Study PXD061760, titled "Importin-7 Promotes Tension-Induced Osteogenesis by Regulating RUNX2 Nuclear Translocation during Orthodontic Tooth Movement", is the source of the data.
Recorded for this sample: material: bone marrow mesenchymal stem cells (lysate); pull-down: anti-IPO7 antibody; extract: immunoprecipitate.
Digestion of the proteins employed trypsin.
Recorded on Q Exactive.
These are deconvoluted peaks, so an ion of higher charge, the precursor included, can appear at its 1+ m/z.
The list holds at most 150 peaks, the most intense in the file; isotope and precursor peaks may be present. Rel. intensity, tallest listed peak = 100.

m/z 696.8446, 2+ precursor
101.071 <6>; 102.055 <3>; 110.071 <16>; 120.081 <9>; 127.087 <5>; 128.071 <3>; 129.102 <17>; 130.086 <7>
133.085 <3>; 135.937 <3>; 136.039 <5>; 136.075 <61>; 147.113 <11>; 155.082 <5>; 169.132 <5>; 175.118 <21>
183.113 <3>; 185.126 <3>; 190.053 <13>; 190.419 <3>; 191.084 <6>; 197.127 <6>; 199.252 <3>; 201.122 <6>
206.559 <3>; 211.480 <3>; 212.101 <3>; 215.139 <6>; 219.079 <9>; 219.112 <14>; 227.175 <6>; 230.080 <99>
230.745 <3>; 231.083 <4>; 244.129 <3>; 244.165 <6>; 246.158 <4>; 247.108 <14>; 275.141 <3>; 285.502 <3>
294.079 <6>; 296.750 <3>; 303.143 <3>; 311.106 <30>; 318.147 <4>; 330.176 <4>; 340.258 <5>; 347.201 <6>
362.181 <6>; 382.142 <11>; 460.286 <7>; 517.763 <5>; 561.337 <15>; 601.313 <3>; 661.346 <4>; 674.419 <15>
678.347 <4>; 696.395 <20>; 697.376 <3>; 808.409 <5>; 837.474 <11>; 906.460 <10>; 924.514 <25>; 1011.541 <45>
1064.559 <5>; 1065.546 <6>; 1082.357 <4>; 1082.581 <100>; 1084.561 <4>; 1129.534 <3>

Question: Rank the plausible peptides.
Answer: {"YM[+15.9949]ASSYLTLTAR": "confident, 99%"}

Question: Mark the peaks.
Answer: y1 175.12, y2 246.16, y3 347.20, y4 460.29, y5 561.34, y6 674.42, y7 837.47, y8 924.51, y9 1011.54, y10 1082.58, b2 311.11, b3 382.14, y3-NH3 330.18, y10-H2O 1064.56, y10-NH3 1065.55, b2-CH4SO 247.11, b10-H2O 1129.53, internal M[+15.9949]A-CO 191.08, internal LT-H2O 197.13, internal LT 215.14, internal M[+15.9949]A 219.08, imm. Y 136.08